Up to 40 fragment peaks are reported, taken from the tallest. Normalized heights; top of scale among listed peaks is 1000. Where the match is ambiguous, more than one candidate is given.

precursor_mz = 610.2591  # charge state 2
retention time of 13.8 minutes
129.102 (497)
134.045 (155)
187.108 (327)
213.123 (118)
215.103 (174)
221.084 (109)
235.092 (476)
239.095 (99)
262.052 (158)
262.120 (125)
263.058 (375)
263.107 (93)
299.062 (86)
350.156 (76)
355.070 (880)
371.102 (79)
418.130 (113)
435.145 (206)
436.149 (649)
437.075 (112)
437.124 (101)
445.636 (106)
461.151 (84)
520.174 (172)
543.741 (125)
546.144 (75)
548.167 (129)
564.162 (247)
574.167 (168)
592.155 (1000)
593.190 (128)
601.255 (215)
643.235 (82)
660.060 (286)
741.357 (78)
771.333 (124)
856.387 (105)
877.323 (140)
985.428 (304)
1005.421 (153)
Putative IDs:
1. DVKPWDDETD	99%
Modified residues: none
Molecular formula: C52H74N12O22
Calculated monoisotopic mass: 1218.5041 Da
Bonds covered: 6 of 9
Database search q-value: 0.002
Residues the ladder does not order: D1-V2, P4-D6
Marked peaks: [(134.045, "y1"), (187.108, "a2"), (215.103, "b2"), (235.092, "y2"), (461.151, "y4-18"), (543.741, "b9^2+"), (601.255, "precursor-18^2+"), (643.235, "int(PWDDE)"), (741.357, "b6"), (856.387, "b7"), (877.323, "y7"), (985.428, "b8"), (1005.421, "y8")]

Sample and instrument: The sample derives from Homo sapiens. Conditions of this sample: strain: A375; material: melanoma cells; extract: MHC class I immunopeptides (mild acid elution); method: Orbitrap Astral, data dependent acquisition. The workflow contained no protease digestion step. Method used for fragmentation: HCD.